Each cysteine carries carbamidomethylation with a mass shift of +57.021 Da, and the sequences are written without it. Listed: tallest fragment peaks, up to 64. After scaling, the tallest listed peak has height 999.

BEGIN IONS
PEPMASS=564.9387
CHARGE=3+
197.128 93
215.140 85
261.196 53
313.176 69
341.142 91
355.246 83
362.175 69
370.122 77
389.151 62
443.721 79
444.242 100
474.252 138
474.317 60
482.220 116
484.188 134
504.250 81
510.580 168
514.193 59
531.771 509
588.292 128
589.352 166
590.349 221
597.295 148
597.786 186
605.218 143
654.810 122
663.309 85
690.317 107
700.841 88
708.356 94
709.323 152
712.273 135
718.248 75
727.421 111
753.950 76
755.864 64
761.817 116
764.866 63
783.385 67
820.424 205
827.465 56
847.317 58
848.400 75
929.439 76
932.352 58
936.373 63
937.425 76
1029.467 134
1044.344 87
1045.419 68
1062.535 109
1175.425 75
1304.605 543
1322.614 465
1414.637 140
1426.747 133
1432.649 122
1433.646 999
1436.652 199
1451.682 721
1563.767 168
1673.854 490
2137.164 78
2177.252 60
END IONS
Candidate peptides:
1) ELQEMDKDDESLIK: probable
Modified residues: none
Calculated monoisotopic mass: 1691.7924 Da
Explained intensity: 39%
Cleavages seen: 6 of 13
Source protein: Rho GDP-dissociation inhibitor 2 (ARHGDIB, P52566)
Protein's organism: Homo sapiens
Measured neutral mass: 1691.794 Da
Peak assignments: 1433.646 = y12-17; 1304.605 = y11-18; 531.771 = y9^2; 1322.614 = y11; 1563.767 = y13; 589.352 = y5; 597.295 = y10^2; 474.252 = y8^2; 588.292 = y10-18^2; 1432.649 = y12-18; 482.220 = b4-18; 1062.535 = y9; 215.140 = a2; 389.151 = int. QEM

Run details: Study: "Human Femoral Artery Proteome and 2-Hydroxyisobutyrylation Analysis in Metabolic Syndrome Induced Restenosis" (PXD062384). Material from Homo sapiens was analysed. The peptides result from digestion with trypsin. Spectrometer: timsTOF Pro. Fragment m/z values are singly charged equivalents where a charge could be assigned, and as recorded otherwise.